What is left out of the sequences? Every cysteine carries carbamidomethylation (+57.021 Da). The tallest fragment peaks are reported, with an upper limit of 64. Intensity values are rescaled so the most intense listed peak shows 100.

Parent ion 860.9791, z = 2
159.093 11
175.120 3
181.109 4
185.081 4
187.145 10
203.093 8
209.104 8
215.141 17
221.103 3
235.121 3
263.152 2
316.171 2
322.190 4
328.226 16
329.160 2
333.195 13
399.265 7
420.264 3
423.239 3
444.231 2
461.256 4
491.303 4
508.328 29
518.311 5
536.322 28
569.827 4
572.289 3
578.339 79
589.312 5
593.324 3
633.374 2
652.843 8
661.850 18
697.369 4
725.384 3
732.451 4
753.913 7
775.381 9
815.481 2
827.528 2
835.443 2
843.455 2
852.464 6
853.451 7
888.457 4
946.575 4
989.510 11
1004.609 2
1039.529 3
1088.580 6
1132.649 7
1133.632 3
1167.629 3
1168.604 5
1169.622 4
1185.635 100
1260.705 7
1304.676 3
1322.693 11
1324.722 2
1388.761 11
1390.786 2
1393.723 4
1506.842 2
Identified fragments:
y2+: 333.195
y3+: 461.256
y4+: 589.312
y6+: 775.381
y7+: 888.457
y8+: 989.510
y9+: 1088.580
y10+: 1185.635
y10++: 593.324
y11+: 1322.693
y11++: 661.850
y12+: 1393.723
y12++: 697.369
y13++: 753.913
b2+: 215.141
b3+: 328.226
b4+: 399.265
b5+: 536.322
b6+: 633.374
b7+: 732.451
b9+: 946.575
b11+: 1132.649
b12+: 1260.705
b13+: 1388.761
y2-NH3+: 316.171
y3-NH3+: 444.231
y4-NH3+: 572.289
y10-H2O+: 1167.629
y10-NH3+: 1168.604
y11-H2O+: 1304.676
y11-H2O++: 652.843
b5-H2O+: 518.311
b8-H2O+: 815.481
a2+: 187.145
a5+: 508.328
p-NH3++: 852.464
internal AH-CO: 181.109
internal AH: 209.104
internal HP: 235.121
internal LAH: 322.190
immonium W: 159.093
Candidate peptides:
#1 TLLAHPVTLGEQQWK: very high, 99%
Modified residues: none
Formula: C79H125N21O22
Theoretical neutral mass: 1719.9308 Da
Backbone bonds with an ion: 11 of 14
Protein: Ankyrin repeat domain-containing protein 1 (ANKRD1, Q15327)
Position in protein: 47-61
Neutral mass: 1719.944 Da
Residues whose order the peaks leave open: T1-L2, G10-E11, W14-K15

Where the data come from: The sample material stems from Homo sapiens. Sample conditions: strain: MDA-MB-231; material: cells; genotype: stable expression of Flag-UFL1; treatment: MG132; anti-Flag pull-down of Flag-UFL1; time: 6 h MG132; extract: anti-Flag immunoprecipitate, in-gel tryptic digest. Proteins were subjected to digestion with trypsin. MS2 spectra: HCD, acquired on Q Exactive.